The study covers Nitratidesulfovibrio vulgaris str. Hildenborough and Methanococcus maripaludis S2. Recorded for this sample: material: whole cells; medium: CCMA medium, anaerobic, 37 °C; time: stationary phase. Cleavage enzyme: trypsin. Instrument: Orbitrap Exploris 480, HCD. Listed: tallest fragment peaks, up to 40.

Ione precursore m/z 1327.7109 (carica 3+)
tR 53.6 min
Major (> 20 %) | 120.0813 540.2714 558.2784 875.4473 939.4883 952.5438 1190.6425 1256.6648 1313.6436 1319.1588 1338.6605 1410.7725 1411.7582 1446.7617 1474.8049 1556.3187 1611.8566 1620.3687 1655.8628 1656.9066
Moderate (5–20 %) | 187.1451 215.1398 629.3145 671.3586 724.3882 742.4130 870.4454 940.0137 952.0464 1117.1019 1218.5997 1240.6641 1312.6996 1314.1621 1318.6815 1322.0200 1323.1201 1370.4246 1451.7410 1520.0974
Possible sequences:
- TIIDDLAQYGAPVMLFSGGEPLVRQDLVELAKHATGR (90%)
Modifications: none
Formula: C177H286N48O54S
Calculated mass: 3980.0830 Da
Mass error: +7.0 ppm
Cleavages seen: 11 of 36
From protein: Pre-heme d1 synthase (DVU_0857, Q72DS2)
Location: 77-113
Taxon: Nitratidesulfovibrio vulgaris
Precursor neutral mass: 3980.111 Da
Order not fixed by the main ion series: T1-I2, I3-D5, G10-A11, P12-V13, M14-L15, S17-E20, P21-R37
Peak annotations: 120.0813: immonium F | 187.1451: a2+ | 215.1398: b2+ | 540.2714: b5-H2O+ | 558.2784: b5+ | 671.3586: b6+ | 724.3882: b7-H2O+ | 870.4454: b8+ | 952.0464: y17++ | 952.5438: y17++ iso1 | 1117.1019: y21++ | 1190.6425: y22++ | 1312.6996: y24++ | 1322.0200: precursor-NH3+++ | 1410.7725: y26++ | 1474.8049: y28++ | 1556.3187: y29++ | 1611.8566: y30-NH3++ | 1620.3687: y30++ | 1655.8628: y31++